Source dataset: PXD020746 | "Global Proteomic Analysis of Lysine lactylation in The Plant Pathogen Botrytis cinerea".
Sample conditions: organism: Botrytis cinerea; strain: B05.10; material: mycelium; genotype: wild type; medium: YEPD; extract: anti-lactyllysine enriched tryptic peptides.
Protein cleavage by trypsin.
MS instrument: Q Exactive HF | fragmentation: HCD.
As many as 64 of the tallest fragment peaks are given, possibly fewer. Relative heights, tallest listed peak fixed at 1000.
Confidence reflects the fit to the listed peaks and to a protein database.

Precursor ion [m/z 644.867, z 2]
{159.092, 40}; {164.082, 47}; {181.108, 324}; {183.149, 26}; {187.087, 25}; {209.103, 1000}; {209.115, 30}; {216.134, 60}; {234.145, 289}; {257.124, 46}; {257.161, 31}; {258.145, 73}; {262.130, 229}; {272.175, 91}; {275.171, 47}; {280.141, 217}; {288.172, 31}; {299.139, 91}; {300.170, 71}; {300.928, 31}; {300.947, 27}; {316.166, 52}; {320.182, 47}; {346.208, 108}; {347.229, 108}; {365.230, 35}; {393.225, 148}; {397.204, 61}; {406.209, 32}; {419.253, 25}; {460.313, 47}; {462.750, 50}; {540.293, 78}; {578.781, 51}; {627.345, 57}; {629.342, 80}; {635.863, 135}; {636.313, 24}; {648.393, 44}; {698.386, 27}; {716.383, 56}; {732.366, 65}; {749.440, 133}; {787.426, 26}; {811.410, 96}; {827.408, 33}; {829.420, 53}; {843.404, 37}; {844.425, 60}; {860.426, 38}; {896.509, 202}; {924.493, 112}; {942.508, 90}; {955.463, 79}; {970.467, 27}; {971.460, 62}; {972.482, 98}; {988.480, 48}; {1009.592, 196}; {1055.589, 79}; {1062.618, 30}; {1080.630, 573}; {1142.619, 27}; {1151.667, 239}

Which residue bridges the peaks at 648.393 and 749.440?
The peaks are 101.047 apart, matching threonine (T) with residue mass 101.048.

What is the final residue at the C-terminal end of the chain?
Lysine [K].

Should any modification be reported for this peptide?
No modifications to list.

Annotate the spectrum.
y_2 +SK 234.15 | y_3 +L 347.23 | y_4 +L 460.31 | y_6 +ST 648.39 | y_7 +T 749.44 | y_8 +F 896.51 | y_9 +L 1009.59 | y_10 +A 1080.63 | y_11 +A 1151.67 | b_2 +HA 209.10 | b_3 +A 280.14 | b_4 +L 393.23 | b_5 +F 540.29 | b_8 +TST 829.42 | b_9 +L 942.51 | b_10 +L 1055.59 | b_11 +S 1142.62 | y_2-H2O 216.13 | y_10-H2O 1062.62 | b_3-H2O 262.13 | b_8-H2O 811.41 | b_8-H2O^2 406.21 | b_9-H2O 924.49 | b_9-H2O^2 462.75 | a_2 181.11 | a_4 365.23 | p-H2O^2 635.86

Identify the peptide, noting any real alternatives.
HAALFTSTLLSK, probability 0.99